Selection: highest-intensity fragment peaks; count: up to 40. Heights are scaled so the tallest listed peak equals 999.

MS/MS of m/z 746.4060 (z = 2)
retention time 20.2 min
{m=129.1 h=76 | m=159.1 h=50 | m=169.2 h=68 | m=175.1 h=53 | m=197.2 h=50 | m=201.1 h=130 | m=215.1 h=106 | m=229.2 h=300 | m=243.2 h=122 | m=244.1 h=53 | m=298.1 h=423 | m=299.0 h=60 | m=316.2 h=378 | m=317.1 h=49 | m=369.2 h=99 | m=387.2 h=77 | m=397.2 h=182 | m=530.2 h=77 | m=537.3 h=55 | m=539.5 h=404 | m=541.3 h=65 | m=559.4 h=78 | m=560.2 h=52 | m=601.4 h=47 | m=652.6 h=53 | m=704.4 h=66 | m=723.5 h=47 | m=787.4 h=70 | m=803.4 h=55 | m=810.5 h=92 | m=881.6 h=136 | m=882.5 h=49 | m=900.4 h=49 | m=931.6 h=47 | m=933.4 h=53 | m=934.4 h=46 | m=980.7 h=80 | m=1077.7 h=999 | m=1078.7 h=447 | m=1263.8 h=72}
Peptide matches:
1) VESVPVASADYVKK	0.99
Chemical formula: C67H110N16O22 | Matched intensity: 74% | Cleavages seen: 9 of 13 | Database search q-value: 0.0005 | Taxon: Ruminiclostridium cellulolyticum | Precursor neutral mass: 1490.797 Da | Stretches of unproven order: V1-E2, Y11-K14
Fragment ions:
{m=129.1 h=76 y1-H2O | m=159.1 h=50 ? | m=169.2 h=68 ? | m=175.1 h=53 ? | m=197.2 h=50 ? | m=201.1 h=130 a2 | m=215.1 h=106 ? | m=229.2 h=300 b2 | m=243.2 h=122 ? | m=244.1 h=53 ? | m=298.1 h=423 b3-H2O | m=299.0 h=60 ? | m=316.2 h=378 b3 | m=317.1 h=49 ? | m=369.2 h=99 ? | m=387.2 h=77 a4 | m=397.2 h=182 b4-H2O or y7-H2O++ | m=530.2 h=77 ? | m=537.3 h=55 y4 | m=539.5 h=404 y10++ | m=541.3 h=65 ? | m=559.4 h=78 ? | m=560.2 h=52 ? | m=601.4 h=47 ? | m=652.6 h=53 y5 | m=704.4 h=66 ? | m=723.5 h=47 y6 | m=787.4 h=70 ? | m=803.4 h=55 ? | m=810.5 h=92 y7 | m=881.6 h=136 y8 | m=882.5 h=49 y8 isotope | m=900.4 h=49 ? | m=931.6 h=47 ? | m=933.4 h=53 ? | m=934.4 h=46 ? | m=980.7 h=80 y9 | m=1077.7 h=999 y10 | m=1078.7 h=447 y10 isotope | m=1263.8 h=72 y12}

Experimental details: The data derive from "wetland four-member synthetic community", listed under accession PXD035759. Digested with trypsin. Run on LTQ Orbitrap Elite, fragmented with HCD. MS2 resolution: low (0.5 m/z tolerance).